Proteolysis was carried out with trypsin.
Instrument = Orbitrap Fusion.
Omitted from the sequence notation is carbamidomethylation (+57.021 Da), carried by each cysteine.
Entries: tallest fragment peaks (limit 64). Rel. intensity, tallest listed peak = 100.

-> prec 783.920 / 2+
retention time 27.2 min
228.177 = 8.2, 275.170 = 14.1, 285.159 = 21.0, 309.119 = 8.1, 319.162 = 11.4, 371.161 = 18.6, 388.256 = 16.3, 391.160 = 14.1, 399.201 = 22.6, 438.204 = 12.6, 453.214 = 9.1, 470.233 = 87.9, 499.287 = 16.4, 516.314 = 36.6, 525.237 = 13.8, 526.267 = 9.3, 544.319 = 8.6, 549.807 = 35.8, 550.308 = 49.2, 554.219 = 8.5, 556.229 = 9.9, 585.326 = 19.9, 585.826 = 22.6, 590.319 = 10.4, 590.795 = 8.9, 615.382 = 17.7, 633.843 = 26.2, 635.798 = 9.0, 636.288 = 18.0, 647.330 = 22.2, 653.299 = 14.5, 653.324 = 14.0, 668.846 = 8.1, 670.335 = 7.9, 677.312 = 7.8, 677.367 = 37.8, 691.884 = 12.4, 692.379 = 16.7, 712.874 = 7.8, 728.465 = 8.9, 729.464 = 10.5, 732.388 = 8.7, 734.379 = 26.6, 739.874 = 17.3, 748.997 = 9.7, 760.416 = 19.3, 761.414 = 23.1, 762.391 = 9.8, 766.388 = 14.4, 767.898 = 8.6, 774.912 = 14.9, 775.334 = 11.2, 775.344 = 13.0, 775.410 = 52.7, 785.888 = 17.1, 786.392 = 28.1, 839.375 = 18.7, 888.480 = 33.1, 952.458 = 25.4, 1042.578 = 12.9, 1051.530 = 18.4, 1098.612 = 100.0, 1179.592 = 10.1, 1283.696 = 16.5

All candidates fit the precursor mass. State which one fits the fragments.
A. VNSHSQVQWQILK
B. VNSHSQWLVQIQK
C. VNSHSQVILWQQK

B, i.e. VNSHSQWLVQIQK. b and y ions matched: 6 for A, 16 for B and 7 for C.

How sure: 99%
Peak annotations:
275.170 y2
388.256 y3
438.204 b4
499.287 y4-NH3
516.314 y4
525.237 b5
526.267 b9(2+)
615.382 y5
633.843 y10(2+)
653.299 b6
668.846 y11-NH3(2+)
677.367 y11(2+)
728.465 y6
734.379 y12(2+)
774.912 precursor-H2O(2+)
775.410 precursor-NH3(2+)
839.375 b7
952.458 b8
1051.530 b9
1179.592 b10
Another precursor seems to contribute: NAVNAPIQGSAADVIK [z=2] - b5 470.233, y8 760.416, y9 888.480, y11 1098.612, y13 1283.696